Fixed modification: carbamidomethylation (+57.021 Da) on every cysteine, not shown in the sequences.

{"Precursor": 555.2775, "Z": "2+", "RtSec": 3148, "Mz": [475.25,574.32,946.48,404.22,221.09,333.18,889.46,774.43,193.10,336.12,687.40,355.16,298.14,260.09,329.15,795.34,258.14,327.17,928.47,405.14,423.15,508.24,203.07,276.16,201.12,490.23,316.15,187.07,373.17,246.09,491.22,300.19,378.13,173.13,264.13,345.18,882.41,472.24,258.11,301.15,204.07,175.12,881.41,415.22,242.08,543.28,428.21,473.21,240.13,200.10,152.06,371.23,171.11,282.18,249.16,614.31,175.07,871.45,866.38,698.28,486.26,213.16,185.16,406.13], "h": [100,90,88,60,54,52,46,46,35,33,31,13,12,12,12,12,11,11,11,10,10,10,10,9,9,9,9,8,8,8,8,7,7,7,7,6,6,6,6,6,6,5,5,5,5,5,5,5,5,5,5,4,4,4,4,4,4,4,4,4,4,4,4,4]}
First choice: YGDSLVAAGEK (near certain, 99%)
Molecular formula: C48H76N12O18
Calculated mass: 1108.5401 Da
Mass error: +0.4 ppm
Share of listed intensity explained: 81%
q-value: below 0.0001
Protein: Cytochrome c family protein (SPO0130, Q5LWT7)
Observed mass: 1108.540 Da
Stretches of unproven order: E10-K11
Assignments: 171.11 internal VA, 173.13 internal SL-28, 175.07 internal DS-28, 185.16 internal LV-28, 187.07 internal GE, 193.10 a2, 200.10 internal AAG, 201.12 internal SL, 203.07 internal DS, 213.16 internal LV, 221.09 b2, 242.08 internal GDS-18, 258.11 internal AGE, 258.14 y2-18, 260.09 internal GDS, 276.16 y2, 282.18 internal SLV-18, 300.19 internal SLV, 316.15 y3-17, 329.15 internal AAGE, 333.18 y3, 336.12 b3, 371.23 internal SLVA, 373.17 internal GDSL, 404.22 y4, 405.14 b4-18, 415.22 internal DSLV, 423.15 b4, 475.25 y5, 574.32 y6, 687.40 y7, 774.43 y8, 871.45 y9-18, 889.46 y9, 928.47 y10-18, 946.48 y10

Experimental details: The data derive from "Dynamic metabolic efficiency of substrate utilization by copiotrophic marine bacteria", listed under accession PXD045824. The study covers Alteromonas macleodii and Ruegeria pomeroyi DSS-3. Recorded for this sample: strain: DSS-3; material: cells; medium: glucose + acetate. The digestion used trypsin. The data come from Orbitrap Fusion.